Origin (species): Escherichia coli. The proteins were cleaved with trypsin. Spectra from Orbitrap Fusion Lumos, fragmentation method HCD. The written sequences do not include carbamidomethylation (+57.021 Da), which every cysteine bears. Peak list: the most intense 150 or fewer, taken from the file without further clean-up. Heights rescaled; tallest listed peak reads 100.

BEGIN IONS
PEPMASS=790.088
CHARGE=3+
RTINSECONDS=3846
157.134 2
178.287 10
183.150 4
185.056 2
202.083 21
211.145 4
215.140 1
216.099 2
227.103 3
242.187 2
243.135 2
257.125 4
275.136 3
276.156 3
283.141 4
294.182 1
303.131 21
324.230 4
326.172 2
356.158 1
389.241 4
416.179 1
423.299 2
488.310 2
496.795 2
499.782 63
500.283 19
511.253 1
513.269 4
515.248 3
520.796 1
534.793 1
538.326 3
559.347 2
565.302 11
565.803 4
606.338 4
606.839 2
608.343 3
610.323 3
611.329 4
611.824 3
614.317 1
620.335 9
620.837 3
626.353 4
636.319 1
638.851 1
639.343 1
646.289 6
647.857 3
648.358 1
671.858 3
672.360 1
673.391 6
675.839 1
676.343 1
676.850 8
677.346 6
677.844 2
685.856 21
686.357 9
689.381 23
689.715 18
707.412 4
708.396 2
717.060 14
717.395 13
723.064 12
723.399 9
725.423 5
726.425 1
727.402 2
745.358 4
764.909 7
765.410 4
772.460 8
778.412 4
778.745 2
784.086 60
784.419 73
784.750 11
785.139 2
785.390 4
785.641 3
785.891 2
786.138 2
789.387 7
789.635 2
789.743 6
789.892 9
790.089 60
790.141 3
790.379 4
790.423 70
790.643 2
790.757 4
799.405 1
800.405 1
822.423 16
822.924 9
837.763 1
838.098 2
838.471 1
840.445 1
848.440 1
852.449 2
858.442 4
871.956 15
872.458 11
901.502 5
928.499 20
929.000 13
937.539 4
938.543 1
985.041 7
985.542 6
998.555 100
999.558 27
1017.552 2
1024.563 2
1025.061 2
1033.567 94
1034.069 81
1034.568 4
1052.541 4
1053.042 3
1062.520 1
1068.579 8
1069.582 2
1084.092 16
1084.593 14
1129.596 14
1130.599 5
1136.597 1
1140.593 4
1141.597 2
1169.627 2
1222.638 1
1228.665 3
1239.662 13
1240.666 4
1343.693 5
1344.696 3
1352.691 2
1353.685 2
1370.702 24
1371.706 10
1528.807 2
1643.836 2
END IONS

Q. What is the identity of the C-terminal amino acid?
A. It is lysine (K).

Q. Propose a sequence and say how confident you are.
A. SNTPILVDGKDVMPEVNAVLEK
Confidence in the match: 99%

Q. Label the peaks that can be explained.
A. 183.150 -> int PI-CO, 185.056 -> b2-NH3, 202.083 -> b2, 211.145 -> int PI, 215.140 -> int LE-CO, 216.099 -> int NT, 227.103 -> int PE, 243.135 -> int LE, 275.136 -> a3, 276.156 -> y2, 303.131 -> b3, 324.230 -> int PIL, 326.172 -> int PEV, 389.241 -> y3, 416.179 -> int DGKD, 423.299 -> int PILV, 488.310 -> y4, 499.782 -> y9++, 500.283 -> y9++ iso1, 511.253 -> int PEVNA, 513.269 -> b5, 538.326 -> int PILVD, 559.347 -> y5, 565.302 -> y10++, 565.803 -> y10++ iso1, 608.343 -> b6-H2O, 610.323 -> int PEVNAV, 611.329 -> b12-H2O++, 620.335 -> b12++, 620.837 -> b12++ iso1, 626.353 -> b6, 673.391 -> y6, 676.850 -> b13-H2O++, 677.346 -> b13-H2O++ iso1, 677.844 -> b13-H2O++ iso2, 685.856 -> b13++, 686.357 -> b13++ iso1, 689.381 -> y19+++, 689.715 -> y19+++ iso1, 707.412 -> b7-H2O, 708.396 -> b7-NH3, 723.064 -> y20+++, 723.399 -> y20+++ iso1, 725.423 -> b7, 726.425 -> b7 iso1, 764.909 -> y14++, 765.410 -> y14++ iso1, 772.460 -> y7, 784.086 -> precursor-H2O+++, 784.419 -> precursor-H2O+++ iso1, 784.750 -> precursor-H2O+++ iso2, 790.089 -> precursor+++, 790.423 -> precursor+++ iso1, 790.757 -> precursor+++ iso2, 822.423 -> y15++, 822.924 -> y15++ iso1, 840.445 -> b8, 848.440 -> b16++, 871.956 -> y16++, 872.458 -> y16++ iso1, 901.502 -> y8, 928.499 -> y17++, 929.000 -> y17++ iso1, 985.041 -> y18++, 985.542 -> y18++ iso1, 998.555 -> y9, 999.558 -> y9 iso1, 1024.563 -> y19-H2O++, 1025.061 -> y19-H2O++ iso1, 1033.567 -> y19++, 1034.069 -> y19++ iso1, 1034.568 -> y19++ iso2, 1084.092 -> y20++, 1084.593 -> y20++ iso1, 1129.596 -> y10, 1130.599 -> y10 iso1, 1140.593 -> b11, 1141.597 -> b11 iso1, 1222.638 -> b12-NH3, 1228.665 -> y11, 1239.662 -> b12, 1240.666 -> b12 iso1, 1343.693 -> y12, 1344.696 -> y12 iso1, 1352.691 -> b13-H2O, 1353.685 -> b13-H2O iso1, 1370.702 -> b13, 1371.706 -> b13 iso1, 1528.807 -> y14, 1643.836 -> y15